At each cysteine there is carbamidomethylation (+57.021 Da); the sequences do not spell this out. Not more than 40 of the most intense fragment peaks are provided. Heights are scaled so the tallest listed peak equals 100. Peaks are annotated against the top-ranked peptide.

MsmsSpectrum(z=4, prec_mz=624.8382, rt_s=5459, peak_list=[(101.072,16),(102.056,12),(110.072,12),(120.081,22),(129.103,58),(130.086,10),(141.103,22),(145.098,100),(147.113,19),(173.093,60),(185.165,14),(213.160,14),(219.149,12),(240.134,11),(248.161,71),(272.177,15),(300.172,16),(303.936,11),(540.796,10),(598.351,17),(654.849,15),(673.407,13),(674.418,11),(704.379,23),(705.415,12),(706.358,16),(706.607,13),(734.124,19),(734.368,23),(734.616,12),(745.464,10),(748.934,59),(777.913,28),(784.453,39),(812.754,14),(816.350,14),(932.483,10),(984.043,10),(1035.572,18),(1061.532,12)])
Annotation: {"748.934": "y(14)++", "129.103": "y(1)-H2O+", "784.453": "y(15)++", "120.081": "imm. F", "147.113": "y(1)+", "598.351": "y(11)++", "300.172": "b(2)+", "101.072": "imm. Q", "272.177": "a(2)+", "816.350": "b(7)+", "110.072": "imm. H", "705.415": "y(13)++", "102.056": "imm. E", "745.464": "y(7)+", "130.086": "y(1)-NH3+", "984.043": "y(19)++"}
Top candidate: IWTEDGNLASTLGQHKGPIFALK (prob. 90%)
Modified residues: none | Molecular formula: C114H178N30O33 | Calculated monoisotopic mass: 2495.3173 Da | Share of listed intensity explained: 38% | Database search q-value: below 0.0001 | Protein: F-box-like/WD repeat-containing protein TBL1X (Tbl1x, Q9QXE7) | Position in protein: 264-286 | Protein's organism: Mus musculus | Precursor neutral mass: 2495.324 Da | Residues the ladder does not order: I1-W2, T3-E4, D5-N7, T11-L12, G13-K16, G17-L22

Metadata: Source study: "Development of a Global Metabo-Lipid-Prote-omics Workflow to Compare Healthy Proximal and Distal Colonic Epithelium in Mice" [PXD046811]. Source organism: Mus musculus. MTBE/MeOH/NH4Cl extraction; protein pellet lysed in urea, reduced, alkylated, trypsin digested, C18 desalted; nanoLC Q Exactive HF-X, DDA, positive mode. Recorded for this sample: genotype: wild type; health: healthy. Digested with trypsin. Spectra were acquired by HCD fragmentation; the instrument was Q Exactive HF-X.